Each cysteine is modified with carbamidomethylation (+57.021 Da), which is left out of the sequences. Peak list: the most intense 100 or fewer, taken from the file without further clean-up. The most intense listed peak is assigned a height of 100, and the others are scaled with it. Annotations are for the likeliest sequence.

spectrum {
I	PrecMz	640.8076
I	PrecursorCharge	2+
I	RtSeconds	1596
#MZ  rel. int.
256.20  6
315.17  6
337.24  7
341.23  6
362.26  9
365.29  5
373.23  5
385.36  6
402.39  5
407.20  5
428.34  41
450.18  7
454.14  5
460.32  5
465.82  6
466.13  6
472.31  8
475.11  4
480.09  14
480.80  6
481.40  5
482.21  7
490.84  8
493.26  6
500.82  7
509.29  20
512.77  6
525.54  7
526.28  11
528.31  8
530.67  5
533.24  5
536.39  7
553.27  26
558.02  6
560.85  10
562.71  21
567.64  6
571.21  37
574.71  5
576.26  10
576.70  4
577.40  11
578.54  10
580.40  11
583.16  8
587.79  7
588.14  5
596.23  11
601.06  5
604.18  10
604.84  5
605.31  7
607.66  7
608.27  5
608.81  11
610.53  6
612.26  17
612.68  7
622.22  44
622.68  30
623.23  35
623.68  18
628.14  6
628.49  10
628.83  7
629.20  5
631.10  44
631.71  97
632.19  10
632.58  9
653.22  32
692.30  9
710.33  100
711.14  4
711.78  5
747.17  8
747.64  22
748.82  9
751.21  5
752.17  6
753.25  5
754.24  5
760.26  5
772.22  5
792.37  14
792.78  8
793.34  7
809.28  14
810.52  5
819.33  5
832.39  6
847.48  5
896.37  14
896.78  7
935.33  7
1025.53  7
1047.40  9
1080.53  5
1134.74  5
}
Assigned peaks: 710.33 = y7; 631.71 = prec-H2O++; 571.21 = b6; 653.22 = y6; 553.27 = b6-H2O; 562.71 = y11++; 509.29 = y4; 612.26 = y12++; 792.37 = y8-NH3; 809.28 = y8; 896.37 = y9; 596.23 = y5; 628.49 = b7; 1047.40 = b11; 362.26 = y3; 692.30 = y7-H2O; 472.31 = b5; 1025.53 = y10; 256.20 = b3; 772.22 = b9; 754.24 = b9-H2O; 454.14 = b5-H2O; 711.14 = y7 M+1
Ranked matches:
1. GVVESVGGSM[Oxidation]QSK: 0.99
Molecular formula: C51H89N15O21S; Theoretical neutral mass: 1279.6078 Da; Mass error: -5.6 ppm; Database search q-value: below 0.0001; From protein: Uncharacterized protein (AB1Y20_021738, A0AB34JKK1); Location: 90-102; Residues the ladder does not order: S12-K13

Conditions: Sample species: Prymnesium parvum. Sample conditions: strain: 12B1; material: lyophilized cell pellet; extract: tryptic peptides (urea/SDS lysate). The proteins had been digested by trypsin. MS2 spectra: CID, acquired on Orbitrap Fusion. Low-resolution MS/MS; allow 0.5 m/z on fragment masses.